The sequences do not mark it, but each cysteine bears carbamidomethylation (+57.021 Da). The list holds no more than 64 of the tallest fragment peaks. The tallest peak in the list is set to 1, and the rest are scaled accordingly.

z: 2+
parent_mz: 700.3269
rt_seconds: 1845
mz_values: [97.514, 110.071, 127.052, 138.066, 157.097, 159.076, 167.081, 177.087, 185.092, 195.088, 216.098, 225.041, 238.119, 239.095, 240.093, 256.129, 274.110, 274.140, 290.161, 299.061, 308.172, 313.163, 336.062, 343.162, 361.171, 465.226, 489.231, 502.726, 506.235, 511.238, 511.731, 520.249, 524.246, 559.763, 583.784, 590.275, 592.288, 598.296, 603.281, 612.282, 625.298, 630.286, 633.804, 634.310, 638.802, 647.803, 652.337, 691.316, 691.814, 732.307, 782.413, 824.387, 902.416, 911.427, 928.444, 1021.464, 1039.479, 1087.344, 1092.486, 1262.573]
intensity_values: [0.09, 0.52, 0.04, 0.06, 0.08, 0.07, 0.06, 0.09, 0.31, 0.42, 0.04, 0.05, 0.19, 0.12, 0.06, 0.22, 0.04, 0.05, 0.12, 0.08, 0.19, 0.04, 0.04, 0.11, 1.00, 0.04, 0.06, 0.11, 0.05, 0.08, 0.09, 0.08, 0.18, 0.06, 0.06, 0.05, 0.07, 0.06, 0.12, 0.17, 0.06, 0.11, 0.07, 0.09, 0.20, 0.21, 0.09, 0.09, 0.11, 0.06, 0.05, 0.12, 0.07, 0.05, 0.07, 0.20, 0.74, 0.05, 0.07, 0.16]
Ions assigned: y2 at 177.087; y4 at 361.171; y5 at 489.231; y11 at 1092.486; y12++ at 603.281; y13 at 1262.573; b2 at 195.088; b3 at 308.172; b5 at 524.246; b6 at 652.337; b8 at 824.387; b9 at 911.427; b10 at 1039.479; b10++ at 520.249; b12++ at 612.282; b13++ at 647.803; y2-H2O at 159.076; y4-H2O at 343.162; b3-H2O at 290.161; b5-H2O at 506.235; b10-H2O at 1021.464; b10-H2O++ at 511.238; b10-NH3++ at 511.731; b11-H2O++ at 559.763; b13-H2O++ at 638.802; parent-H2O++ at 691.316; parent-NH3++ at 691.814; internal PS-CO at 157.097; internal PS-H2O at 167.081; internal PS at 185.092; internal SQ at 216.098; internal PSA-H2O at 238.119; internal PSA at 256.129; imm H at 110.071
What it could be:
* HGLSEKGDSQPSAS | high
Molecular formula: C56H90N18O24; Theoretical neutral mass: 1398.6375 Da; Cleavages seen: 10 of 13; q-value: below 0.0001; From protein: OCIA domain-containing protein 2 (OCIAD2, Q56VL3); Protein's organism: Homo sapiens; Precursor neutral mass: 1398.639 Da

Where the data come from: The study's record names Homo sapiens and Mus musculus. Enzymatic digestion was performed using trypsin. Run on Q Exactive.